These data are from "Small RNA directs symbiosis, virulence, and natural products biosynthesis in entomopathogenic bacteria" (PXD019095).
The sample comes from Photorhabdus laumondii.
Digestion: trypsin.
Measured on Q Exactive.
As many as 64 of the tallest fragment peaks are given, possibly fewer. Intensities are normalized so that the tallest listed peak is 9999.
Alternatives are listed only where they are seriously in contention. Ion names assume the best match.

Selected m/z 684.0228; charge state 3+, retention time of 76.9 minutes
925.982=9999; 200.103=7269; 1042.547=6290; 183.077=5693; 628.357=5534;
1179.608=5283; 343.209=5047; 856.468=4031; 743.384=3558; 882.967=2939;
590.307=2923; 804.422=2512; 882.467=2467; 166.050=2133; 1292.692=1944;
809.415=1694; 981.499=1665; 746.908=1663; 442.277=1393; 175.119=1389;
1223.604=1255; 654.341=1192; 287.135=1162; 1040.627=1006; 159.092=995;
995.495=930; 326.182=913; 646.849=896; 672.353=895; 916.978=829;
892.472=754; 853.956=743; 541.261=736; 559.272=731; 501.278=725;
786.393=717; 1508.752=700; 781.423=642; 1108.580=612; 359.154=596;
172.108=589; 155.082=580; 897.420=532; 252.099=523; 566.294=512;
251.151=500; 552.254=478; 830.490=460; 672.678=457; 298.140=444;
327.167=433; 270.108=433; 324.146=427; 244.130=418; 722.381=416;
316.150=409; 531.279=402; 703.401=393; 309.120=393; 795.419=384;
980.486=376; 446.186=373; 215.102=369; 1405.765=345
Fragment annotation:
imm. W 159.09
y3^2 172.11
y1 175.12
b2-17 183.08
b2 200.10
int. VD 215.10
int. SGV 244.13
int. LH 251.15
b3-17 270.11
b3 287.14
int. DSL-18 298.14
int. DSL 316.15
int. HW 324.15
y3-17 326.18
y3 343.21
int. SGVD 359.15
y4 442.28
int. HWLD 552.25
y9^2 590.31
y5 628.36
y10^2 646.85
b12^2 654.34
y6 743.38
y12^2 746.91
y13-18^2 795.42
y13^2 804.42
y14^2 853.96
y7 856.47
y15^2 882.47
y15^2 13C 882.97
y16-18^2 916.98
y16^2 925.98
y17-17^2 981.50
y8 1042.55
y9 1179.61
y10 1292.69
y11 1405.77
Sequences that fit:
1. AQSGVDSLLHWLDWVPAR (secure)
Modifications: none
Monoisotopic mass: 2049.0432 Da
Matched intensity: 81%
Bonds covered: 15 of 17
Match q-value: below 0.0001
Protein: Beta-lactamase regulator AmpE (ampE, A0A6L9JLE0)
Residues: 185-202
Taxon: Photorhabdus laumondii
Precursor neutral mass: 2049.047 Da